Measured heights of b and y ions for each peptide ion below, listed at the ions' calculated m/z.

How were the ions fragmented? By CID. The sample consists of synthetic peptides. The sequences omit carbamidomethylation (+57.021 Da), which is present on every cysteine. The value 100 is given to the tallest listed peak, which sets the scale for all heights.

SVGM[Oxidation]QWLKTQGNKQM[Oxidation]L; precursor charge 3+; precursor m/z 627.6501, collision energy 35
- 847.921: 100 y(14)²⁺
- 706.355: 20 y(6)
- 588.824: 19 y(10)²⁺
- 532.282: 17 y(9)²⁺
- 875.424: 13 b(15)²⁺
- 745.893: 13 y(12)²⁺
- 681.864: 11 y(11)²⁺
- 801.906: 8 b(14)²⁺
- 818.387: 6 b(7)
- 819.411: 5 y(13)²⁺
- 737.877: 4 b(13)²⁺
- 535.291: 3 y(4)
- 649.334: 3 y(5)
- 524.268: 3 b(9)²⁺
- 673.830: 3 b(12)²⁺
- 946.482: 2 b(8)
- 468.234: 2 y(8)²⁺
- 935.461: 2 y(8)
- 187.108: 2 b(2)
- 705.302: 2 b(6)
- 391.165: 2 b(4)
- 279.137: 2 y(2)
- 616.808: 2 b(11)²⁺
- 519.223: 2 b(5)
- 1047.529: 2 b(9)
- 407.196: 2 y(3)
- 834.414: 2 y(7)
- 473.744: 1 b(8)²⁺
- 417.711: 1 y(7)²⁺
- 244.129: 1 b(3)
- 353.681: 1 y(6)²⁺
- 897.456: 1 y(15)²⁺
- 325.171: 1 y(5)²⁺
- 1175.588: 1 b(10)
- 1176.641: 1 y(10)
- 268.149: 1 y(4)²⁺
- 1346.652: 1 b(12)
- 1063.556: 1 y(9)
- 1232.609: 1 b(11)
- 1474.747: 1 b(13)

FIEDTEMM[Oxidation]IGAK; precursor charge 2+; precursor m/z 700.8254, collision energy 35
- 1140.491: 100 y(10)
- 1011.449: 42 y(9)
- 666.331: 33 y(6)
- 896.422: 29 y(8)
- 795.374: 27 y(7)
- 261.160: 21 b(2)
- 1126.479: 16 b(9)
- 535.291: 14 y(5)
- 606.277: 13 b(5)
- 570.749: 13 y(10)²⁺
- 505.229: 13 b(4)
- 275.171: 12 y(3)
- 735.320: 12 b(6)
- 388.255: 11 y(4)
- 390.202: 9 b(3)
- 1013.395: 9 b(8)
- 1254.538: 9 b(11)
- 866.360: 7 b(7)
- 627.291: 7 y(11)²⁺
- 1183.501: 6 b(10)
- 506.228: 3 y(9)²⁺
- 218.150: 2 y(2)
- 1253.575: 2 y(11)
- 398.191: 1 y(7)²⁺

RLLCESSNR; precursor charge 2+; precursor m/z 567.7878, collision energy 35
- 672.350: 100 b(5)
- 960.457: 66 b(8)
- 463.226: 65 y(4)
- 978.467: 62 y(8)
- 543.307: 54 b(4)
- 175.119: 51 y(1)
- 846.414: 38 b(7)
- 865.383: 32 y(7)
- 759.382: 29 b(6)
- 383.277: 23 b(3)
- 272.157: 21 b(4)²⁺
- 489.737: 12 y(8)²⁺
- 592.269: 10 y(5)
- 752.299: 9 y(6)
- 380.195: 7 b(6)²⁺
- 270.192: 7 b(2)
- 376.194: 6 y(3)
- 336.679: 4 b(5)²⁺
- 289.162: 4 y(2)
- 433.195: 3 y(7)²⁺
- 232.117: 1 y(4)²⁺

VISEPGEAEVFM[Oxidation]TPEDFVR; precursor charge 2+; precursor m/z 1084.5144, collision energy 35
- 870.401: 100 y(15)²⁺
- 1157.530: 39 y(9)
- 762.378: 32 y(6)
- 1158.568: 28 b(11)
- 978.438: 23 y(17)²⁺
- 863.426: 23 y(7)
- 1011.499: 22 b(10)
- 1010.461: 17 y(8)
- 1385.641: 13 y(11)
- 1256.598: 13 y(10)
- 1739.795: 12 y(15)
- 1456.678: 11 y(12)
- 1406.651: 9 b(13)
- 1305.603: 8 b(12)
- 912.431: 6 b(9)
- 712.351: 5 b(7)
- 934.922: 5 y(16)²⁺
- 783.388: 4 b(8)
- 421.256: 3 y(3)
- 583.309: 3 b(6)
- 1993.910: 3 b(18)
- 536.283: 2 y(4)
- 1747.773: 2 b(16)
- 1585.720: 1 y(13)
- 1894.842: 1 b(17)
- 793.364: 1 y(13)²⁺
- 429.234: 1 b(4)
- 1642.742: 1 y(14)
- 1632.746: 1 b(15)
- 665.325: 1 y(5)
- 526.287: 1 b(5)
- 693.324: 1 y(11)²⁺
- 1955.869: 1 y(17)
- 1503.704: 1 b(14)
- 579.268: 1 y(9)²⁺
- 1868.837: 1 y(16)

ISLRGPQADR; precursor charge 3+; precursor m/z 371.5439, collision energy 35
- 456.754: 100 y(8)²⁺
- 500.270: 78 y(9)²⁺
- 201.123: 15 b(2)
- 400.212: 7 y(7)²⁺
- 361.183: 4 y(3)
- 322.162: 3 y(6)²⁺
- 175.119: 2 y(1)
- 293.651: 1 y(5)²⁺
- 235.658: 1 b(4)²⁺
- 470.309: 1 b(4)
- 469.756: 1 b(9)²⁺
- 314.207: 1 b(3)
- 643.316: 1 y(6)
- 290.146: 1 y(2)
- 312.695: 1 b(6)²⁺
- 412.243: 1 b(8)²⁺
- 489.242: 1 y(4)
- 264.169: 1 b(5)²⁺
- 527.330: 1 b(5)
- 586.294: 1 y(5)
- 245.124: 1 y(4)²⁺
- 624.383: 1 b(6)
- 752.441: 1 b(7)
- 145.577: 1 y(2)²⁺

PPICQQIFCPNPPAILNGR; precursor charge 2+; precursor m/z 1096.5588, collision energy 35
- 837.429: 100 b(7)
- 837.494: 100 y(8)
- 1355.624: 99 b(11)
- 1355.689: 99 y(12)
- 1048.590: 57 y(10)
- 1208.620: 29 y(11)
- 1144.528: 24 b(9)
- 724.345: 22 b(6)
- 1468.773: 21 y(13)
- 984.497: 21 b(8)
- 740.441: 15 y(7)
- 1048.032: 14 y(18)²⁺
- 951.537: 11 y(9)
- 468.228: 9 b(4)
- 1846.934: 9 b(16)
- 596.286: 9 b(5)
- 999.506: 8 y(17)²⁺
- 1884.921: 7 y(16)
- 1733.850: 7 b(15)
- 572.352: 7 y(5)
- 1241.581: 6 b(10)
- 1620.766: 5 b(14)
- 1549.729: 5 b(13)
- 459.267: 5 y(4)
- 1452.676: 4 b(12)
- 1596.832: 4 y(14)
- 346.183: 3 y(3)
- 643.389: 2 y(6)
- 678.348: 1 y(12)²⁺
- 1998.005: 1 y(17)
- 942.964: 1 y(16)²⁺
- 476.272: 1 y(9)²⁺
- 1960.977: 1 b(17)

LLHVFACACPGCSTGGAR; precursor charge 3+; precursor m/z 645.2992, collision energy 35
- 862.384: 100 y(9)
- 431.695: 99 y(9)²⁺
- 536.757: 63 b(9)²⁺
- 627.245: 42 y(12)²⁺
- 1072.507: 33 b(9)
- 548.279: 22 y(6)
- 456.742: 17 b(8)²⁺
- 912.476: 16 b(8)
- 613.794: 16 b(11)²⁺
- 693.809: 16 b(12)²⁺
- 511.711: 12 y(10)²⁺
- 610.371: 12 b(5)
- 708.309: 10 y(7)
- 765.331: 10 y(8)
- 787.849: 9 b(14)²⁺
- 854.361: 8 y(16)²⁺
- 360.199: 7 y(4)
- 841.439: 7 b(7)
- 461.247: 7 y(5)
- 681.408: 7 b(6)
- 547.229: 6 y(11)²⁺
- 910.903: 6 y(17)²⁺
- 463.303: 5 b(4)
- 1022.414: 5 y(10)
- 737.325: 4 b(13)²⁺
- 421.223: 3 b(7)²⁺
- 585.283: 3 b(10)²⁺
- 816.360: 3 b(15)²⁺
- 785.832: 3 y(15)²⁺
- 354.658: 2 y(7)²⁺
- 662.763: 2 y(13)²⁺
- 364.234: 2 b(3)
- 303.178: 2 y(3)
- 880.389: 2 b(17)²⁺
- 736.297: 2 y(14)²⁺
- 1093.451: 2 y(11)
- 227.175: 2 b(2)
- 383.169: 2 y(8)²⁺
- 341.208: 1 b(6)²⁺
- 246.156: 1 y(2)
- 231.127: 1 y(5)²⁺
- 1226.581: 1 b(11)
- 232.155: 1 b(4)²⁺
- 305.689: 1 b(5)²⁺

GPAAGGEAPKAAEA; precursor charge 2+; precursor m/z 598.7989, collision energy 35
- 900.442: 100 y(10)
- 554.275: 90 b(13)²⁺
- 586.320: 53 y(6)
- 657.357: 52 y(7)
- 540.241: 46 b(7)
- 843.421: 40 y(9)
- 978.500: 39 b(12)
- 611.278: 36 b(8)
- 971.479: 25 y(11)
- 297.156: 24 b(4)
- 786.399: 17 y(8)
- 489.267: 16 y(5)
- 489.754: 16 b(12)²⁺
- 226.119: 14 b(3)
- 354.177: 14 b(5)
- 907.463: 11 b(11)
- 411.199: 9 b(6)
- 1042.516: 9 y(12)
- 570.288: 8 y(13)²⁺
- 454.235: 8 b(11)²⁺
- 836.426: 8 b(10)
- 708.331: 3 b(9)
- 219.098: 3 y(2)
- 361.172: 2 y(4)
- 290.135: 2 y(3)
- 418.717: 1 b(10)²⁺
- 486.243: 1 y(11)²⁺
- 1107.543: 1 b(13)
- 422.214: 1 y(9)²⁺
- 450.725: 1 y(10)²⁺
- 329.182: 1 y(7)²⁺

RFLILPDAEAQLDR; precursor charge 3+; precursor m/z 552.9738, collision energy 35
- 507.746: 100 y(9)²⁺
- 643.429: 99 b(5)
- 531.289: 50 y(4)
- 563.816: 46 b(10)²⁺
- 564.288: 46 y(10)²⁺
- 602.326: 43 y(5)
- 627.846: 35 b(11)²⁺
- 528.298: 33 b(9)²⁺
- 684.388: 32 b(12)²⁺
- 403.230: 28 y(3)
- 530.345: 26 b(4)
- 290.146: 24 y(2)
- 463.777: 23 b(8)²⁺
- 731.368: 17 y(6)
- 741.901: 16 b(13)²⁺
- 1014.485: 10 y(9)
- 301.666: 9 y(5)²⁺
- 855.509: 9 b(7)
- 401.706: 8 y(7)²⁺
- 1055.588: 7 b(9)
- 926.546: 6 b(8)
- 802.405: 5 y(7)
- 322.218: 5 b(5)²⁺
- 175.119: 5 y(1)
- 266.148: 4 y(4)²⁺
- 917.432: 3 y(8)
- 366.188: 3 y(6)²⁺
- 428.258: 3 b(7)²⁺
- 370.745: 3 b(6)²⁺
- 417.261: 2 b(3)
- 1126.625: 1 b(10)
- 1127.569: 1 y(10)
- 459.220: 1 y(8)²⁺
- 620.830: 1 y(11)²⁺
- 677.372: 1 y(12)²⁺
- 1254.684: 1 b(11)
- 740.482: 1 b(6)
- 202.119: 1 y(3)²⁺
- 304.177: 1 b(2)
- 265.676: 1 b(4)²⁺
- 209.134: 1 b(3)²⁺